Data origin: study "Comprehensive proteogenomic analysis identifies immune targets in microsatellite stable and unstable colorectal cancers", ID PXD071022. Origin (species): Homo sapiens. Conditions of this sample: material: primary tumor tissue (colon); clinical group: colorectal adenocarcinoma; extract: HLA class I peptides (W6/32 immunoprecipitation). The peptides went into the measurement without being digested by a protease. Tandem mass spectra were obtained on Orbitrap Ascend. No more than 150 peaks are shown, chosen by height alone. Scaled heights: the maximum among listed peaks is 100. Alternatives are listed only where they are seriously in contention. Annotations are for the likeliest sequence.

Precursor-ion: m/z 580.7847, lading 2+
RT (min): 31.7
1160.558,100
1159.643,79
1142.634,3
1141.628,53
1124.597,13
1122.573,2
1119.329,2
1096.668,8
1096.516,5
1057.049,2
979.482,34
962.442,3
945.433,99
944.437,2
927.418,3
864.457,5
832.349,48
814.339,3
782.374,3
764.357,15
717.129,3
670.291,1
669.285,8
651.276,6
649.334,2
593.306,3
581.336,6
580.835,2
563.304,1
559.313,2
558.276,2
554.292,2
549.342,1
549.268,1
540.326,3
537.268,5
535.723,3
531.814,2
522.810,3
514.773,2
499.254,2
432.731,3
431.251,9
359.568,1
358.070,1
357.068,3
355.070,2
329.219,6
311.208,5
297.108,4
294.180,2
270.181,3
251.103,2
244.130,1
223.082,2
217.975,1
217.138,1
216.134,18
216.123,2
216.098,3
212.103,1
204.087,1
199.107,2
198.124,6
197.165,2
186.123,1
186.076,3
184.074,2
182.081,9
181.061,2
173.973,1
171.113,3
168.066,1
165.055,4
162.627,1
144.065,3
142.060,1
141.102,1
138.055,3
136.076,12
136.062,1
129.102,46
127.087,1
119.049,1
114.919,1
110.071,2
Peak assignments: 136.076 -> imm Y | 182.081 -> y1 | 198.124 -> b2-H2O | 199.107 -> b2-NH3 | 216.134 -> b2 | 217.138 -> b2 M+1 | 297.108 -> y2 | 311.208 -> b3-H2O | 329.219 -> b3 | 432.731 -> b7++ | 537.268 -> y8++ | 651.276 -> y5-H2O | 669.285 -> y5 | 670.291 -> y5 M+1 | 814.339 -> y6-H2O | 832.349 -> y6 | 864.457 -> b7 | 927.418 -> y7-H2O | 945.433 -> y7 | 979.482 -> b8 | 1160.558 -> precursor
Best match: SKLYRSEDY
Certainty: near certain, 99%
Molecular formula: C51H77N13O18
Precursor mass error: +3.4 ppm
Matched intensity: 52%
Cleavages seen: 6 of 8
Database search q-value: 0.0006
Source protein: Sortilin (SORT1, Q99523)
Residues: 142-150
Species: Homo sapiens
Observed mass: 1159.555 Da
Order taken from the database: R5-E7